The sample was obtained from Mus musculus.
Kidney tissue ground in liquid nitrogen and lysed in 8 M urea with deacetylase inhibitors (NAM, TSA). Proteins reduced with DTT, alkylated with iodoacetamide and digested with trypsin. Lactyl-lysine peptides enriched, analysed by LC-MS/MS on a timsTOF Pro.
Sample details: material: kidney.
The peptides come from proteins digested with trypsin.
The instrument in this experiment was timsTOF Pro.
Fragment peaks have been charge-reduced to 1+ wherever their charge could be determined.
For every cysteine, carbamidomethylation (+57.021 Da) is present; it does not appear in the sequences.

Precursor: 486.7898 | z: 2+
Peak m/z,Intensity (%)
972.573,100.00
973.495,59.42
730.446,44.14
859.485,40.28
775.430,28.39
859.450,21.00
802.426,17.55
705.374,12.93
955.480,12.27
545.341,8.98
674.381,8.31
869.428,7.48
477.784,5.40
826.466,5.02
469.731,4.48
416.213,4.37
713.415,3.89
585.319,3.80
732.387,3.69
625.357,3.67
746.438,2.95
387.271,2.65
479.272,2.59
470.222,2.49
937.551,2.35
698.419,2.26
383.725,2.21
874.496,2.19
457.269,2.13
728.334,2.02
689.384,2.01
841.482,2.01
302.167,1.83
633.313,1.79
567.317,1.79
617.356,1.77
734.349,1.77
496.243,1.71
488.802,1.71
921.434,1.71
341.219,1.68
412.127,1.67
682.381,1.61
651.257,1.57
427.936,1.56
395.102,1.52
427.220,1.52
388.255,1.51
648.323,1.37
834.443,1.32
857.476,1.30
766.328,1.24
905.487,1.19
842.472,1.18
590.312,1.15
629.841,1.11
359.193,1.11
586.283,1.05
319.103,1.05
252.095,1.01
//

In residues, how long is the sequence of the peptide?
A total of 7 residues.

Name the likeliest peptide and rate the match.
1. IEK(hib)QLQK: 85%

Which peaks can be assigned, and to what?
388.26: y3; 457.27: b3; 477.78: parent-H2O²⁺; 567.32: b4-H2O; 585.32: b4; 698.42: b5; 713.42: y5-NH3; 730.45: y5; 826.47: b6; 841.48: y6-H2O; 842.47: y6-NH3; 859.49: y6; 972.57: parent

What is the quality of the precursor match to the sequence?
-0.1 ppm, based on a calculated m/z of 486.7898.